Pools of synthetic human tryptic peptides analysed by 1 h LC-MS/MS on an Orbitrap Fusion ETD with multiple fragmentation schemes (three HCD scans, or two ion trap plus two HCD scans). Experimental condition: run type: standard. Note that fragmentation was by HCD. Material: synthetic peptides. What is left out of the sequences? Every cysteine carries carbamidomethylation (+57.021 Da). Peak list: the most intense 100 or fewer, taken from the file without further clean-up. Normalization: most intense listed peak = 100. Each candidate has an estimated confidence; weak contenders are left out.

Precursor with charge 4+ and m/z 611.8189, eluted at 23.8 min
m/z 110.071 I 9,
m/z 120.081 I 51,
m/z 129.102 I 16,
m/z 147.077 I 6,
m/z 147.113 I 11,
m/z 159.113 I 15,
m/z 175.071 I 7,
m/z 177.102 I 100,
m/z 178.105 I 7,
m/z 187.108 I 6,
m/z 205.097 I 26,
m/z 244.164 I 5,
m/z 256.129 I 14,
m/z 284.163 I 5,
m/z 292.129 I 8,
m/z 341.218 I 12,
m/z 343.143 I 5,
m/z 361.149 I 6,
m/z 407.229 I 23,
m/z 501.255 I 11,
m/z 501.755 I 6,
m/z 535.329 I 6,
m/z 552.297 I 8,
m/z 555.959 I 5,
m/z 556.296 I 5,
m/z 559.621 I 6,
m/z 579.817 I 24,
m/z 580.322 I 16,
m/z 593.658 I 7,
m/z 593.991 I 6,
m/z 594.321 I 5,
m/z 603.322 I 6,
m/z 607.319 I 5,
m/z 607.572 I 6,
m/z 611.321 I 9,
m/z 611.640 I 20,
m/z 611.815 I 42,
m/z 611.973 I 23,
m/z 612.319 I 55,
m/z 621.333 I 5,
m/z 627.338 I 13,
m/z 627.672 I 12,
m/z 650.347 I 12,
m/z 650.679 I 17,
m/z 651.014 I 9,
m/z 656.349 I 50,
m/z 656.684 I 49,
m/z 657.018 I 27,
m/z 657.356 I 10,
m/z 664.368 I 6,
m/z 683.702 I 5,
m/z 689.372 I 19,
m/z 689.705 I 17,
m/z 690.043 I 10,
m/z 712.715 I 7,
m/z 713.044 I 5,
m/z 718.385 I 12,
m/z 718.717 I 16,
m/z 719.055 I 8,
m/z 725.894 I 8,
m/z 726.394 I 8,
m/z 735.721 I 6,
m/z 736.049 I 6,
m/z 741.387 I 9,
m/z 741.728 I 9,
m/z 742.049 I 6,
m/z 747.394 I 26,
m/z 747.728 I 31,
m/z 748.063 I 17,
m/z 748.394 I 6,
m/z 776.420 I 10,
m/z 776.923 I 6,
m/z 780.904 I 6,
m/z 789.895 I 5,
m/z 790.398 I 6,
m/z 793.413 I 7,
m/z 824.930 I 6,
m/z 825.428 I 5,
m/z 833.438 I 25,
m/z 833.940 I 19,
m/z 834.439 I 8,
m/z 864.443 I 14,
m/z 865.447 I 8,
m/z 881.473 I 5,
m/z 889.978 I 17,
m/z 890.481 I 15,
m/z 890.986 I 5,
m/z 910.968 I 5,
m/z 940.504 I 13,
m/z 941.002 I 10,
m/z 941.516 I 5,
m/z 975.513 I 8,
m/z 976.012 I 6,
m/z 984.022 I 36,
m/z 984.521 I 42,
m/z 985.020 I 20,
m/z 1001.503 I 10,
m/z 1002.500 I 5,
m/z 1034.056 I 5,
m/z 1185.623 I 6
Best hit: GFSSVSTLNTHKAIHAEEKPYK
Posterior probability: 0.99
Mods: none
Chemical formula: C109H170N30O34
Theoretical neutral mass: 2443.2496 Da
Explained intensity: 73%
Order not shown by the fragments: G1-F2, H11-K12, A13-I14, P20-Y21
Marked peaks:
m/z 110.071: imm H
m/z 120.081: imm F
m/z 129.102: y1-H2O
m/z 147.077: y2-NH3^2+
m/z 147.113: y1
m/z 159.113: int(SV-CO)
m/z 175.071: int(SS)
m/z 177.102: a2
m/z 178.105: a2 iso1
m/z 187.108: int(SV)
m/z 205.097: b2
m/z 292.129: b3
m/z 361.149: b4-H2O
m/z 407.229: y3
m/z 501.255: y8^2+
m/z 501.755: y8^2+ iso1
m/z 535.329: y4
m/z 555.959: y14^3+
m/z 556.296: y14^3+ iso1
m/z 593.658: y15^3+
m/z 593.991: y15^3+ iso1
m/z 594.321: y15^3+ iso2
m/z 607.319: p-H2O^4+
m/z 607.572: p-NH3^4+
m/z 627.338: y16^3+
m/z 627.672: y16^3+ iso1
m/z 656.349: y17^3+
m/z 656.684: y17^3+ iso1
m/z 657.018: y17^3+ iso2
m/z 657.356: y17^3+ iso3
m/z 664.368: y5
m/z 689.372: y18^3+
m/z 689.705: y18^3+ iso1
m/z 690.043: y18^3+ iso2
m/z 718.385: y19^3+
m/z 718.717: y19^3+ iso1
m/z 719.055: y19^3+ iso2
m/z 725.894: y12^2+
m/z 726.394: y12^2+ iso1
m/z 747.394: y20^3+
m/z 747.728: y20^3+ iso1
m/z 748.063: y20^3+ iso2
m/z 748.394: y20^3+ iso3
m/z 776.420: y13^2+
m/z 776.923: y13^2+ iso1
m/z 793.413: y6
m/z 824.930: y14-NH3^2+
m/z 825.428: y14-NH3^2+ iso1
m/z 833.438: y14^2+
m/z 833.940: y14^2+ iso1
m/z 834.439: y14^2+ iso2
m/z 864.443: y7
m/z 865.447: y7 iso1
m/z 881.473: y15-NH3^2+
m/z 889.978: y15^2+
m/z 890.481: y15^2+ iso1
m/z 890.986: y15^2+ iso2
m/z 940.504: y16^2+
m/z 941.002: y16^2+ iso1
m/z 975.513: y17-NH3^2+
m/z 976.012: y17-NH3^2+ iso1
m/z 984.022: y17^2+
m/z 984.521: y17^2+ iso1
m/z 985.020: y17^2+ iso2
m/z 1001.503: y8
m/z 1002.500: y8 iso1
m/z 1185.623: y10